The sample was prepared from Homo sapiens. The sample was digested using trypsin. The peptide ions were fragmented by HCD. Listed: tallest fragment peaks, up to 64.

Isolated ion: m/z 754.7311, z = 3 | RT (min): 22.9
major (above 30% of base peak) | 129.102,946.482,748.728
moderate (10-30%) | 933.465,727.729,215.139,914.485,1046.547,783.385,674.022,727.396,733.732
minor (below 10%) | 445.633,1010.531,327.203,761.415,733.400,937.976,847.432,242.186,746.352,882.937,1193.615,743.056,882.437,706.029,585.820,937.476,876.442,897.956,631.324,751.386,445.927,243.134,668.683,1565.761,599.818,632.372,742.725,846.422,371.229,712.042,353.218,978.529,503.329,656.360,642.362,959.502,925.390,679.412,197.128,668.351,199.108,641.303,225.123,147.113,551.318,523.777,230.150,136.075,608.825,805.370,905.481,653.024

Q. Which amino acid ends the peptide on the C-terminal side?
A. It is lysine (K).

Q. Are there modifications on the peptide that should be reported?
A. Yes, it carries oxidation on M8.

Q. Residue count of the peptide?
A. 19 residues in total.

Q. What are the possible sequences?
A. {"ELKPTKPM[Oxidation]QFLGDEETVRK": 0.99}

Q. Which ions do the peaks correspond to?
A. 147.113 is y1, 503.329 is y4, 632.372 is y5, 761.415 is y6, 876.442 is y7, 933.465 is y8, 1046.547 is y9, 523.777 is y9++, 1193.615 is y10, 1565.761 is y13, 783.385 is y13++, 847.432 is y14++, 897.956 is y15++, 946.482 is y16++, 631.324 is y16+++, 1010.531 is y17++, 674.022 is y17+++, 243.134 is b2, 371.229 is b3, 608.825 is b10++, 751.386 is b13++, 129.102 is y1-H2O, 914.485 is y16-CH4SO++, 937.476 is y16-H2O++, 937.976 is y16-NH3++, 978.529 is y17-CH4SO++, 225.123 is b2-H2O, 353.218 is b3-H2O, 551.318 is b5-H2O, 679.412 is b6-H2O, 599.818 is b10-H2O++, 656.360 is b11-H2O++, 215.139 is a2, 733.400 is p-CH4SO+++, 748.728 is p-H2O+++, 199.108 is int. PT, 230.150 is int. TK, 242.186 is int. LK, 327.203 is int. KPT, 733.732 is p-CH4SO+++ 13C